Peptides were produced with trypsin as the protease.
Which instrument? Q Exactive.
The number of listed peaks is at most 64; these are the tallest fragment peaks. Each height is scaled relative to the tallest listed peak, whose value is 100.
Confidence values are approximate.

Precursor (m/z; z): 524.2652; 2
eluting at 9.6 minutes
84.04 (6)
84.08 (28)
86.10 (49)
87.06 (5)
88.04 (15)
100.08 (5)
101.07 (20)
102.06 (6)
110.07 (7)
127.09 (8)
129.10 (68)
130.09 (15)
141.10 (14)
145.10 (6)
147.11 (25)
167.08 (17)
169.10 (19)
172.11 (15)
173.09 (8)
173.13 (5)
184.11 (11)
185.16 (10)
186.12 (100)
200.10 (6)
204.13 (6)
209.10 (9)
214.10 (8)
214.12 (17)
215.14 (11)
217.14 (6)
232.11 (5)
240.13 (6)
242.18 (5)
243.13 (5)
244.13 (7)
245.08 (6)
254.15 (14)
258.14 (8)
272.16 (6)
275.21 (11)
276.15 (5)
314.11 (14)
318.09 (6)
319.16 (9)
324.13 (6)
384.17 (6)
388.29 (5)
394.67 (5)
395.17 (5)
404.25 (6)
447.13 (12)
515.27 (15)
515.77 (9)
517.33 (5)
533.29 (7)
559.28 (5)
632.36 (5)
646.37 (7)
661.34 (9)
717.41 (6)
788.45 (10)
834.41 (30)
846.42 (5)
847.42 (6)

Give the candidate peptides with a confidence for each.
NVSDDELKK
Estimated probability: 0.99
Also possible: none in contention

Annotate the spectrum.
{"84.04": "imm(E-H2O)", "84.08": "imm(K-NH3)", "86.10": "imm(L/I)", "87.06": "a1+", "88.04": "imm(D)", "102.06": "imm(E)", "129.10": "y1-H2O+", "130.09": "y1-NH3+", "147.11": "y1+", "186.12": "a2+", "214.12": "b2+", "275.21": "y2+", "318.09": "internal SDD", "388.29": "y3+", "447.13": "internal SDDE", "517.33": "y4+", "632.36": "y5+", "834.41": "y7+"}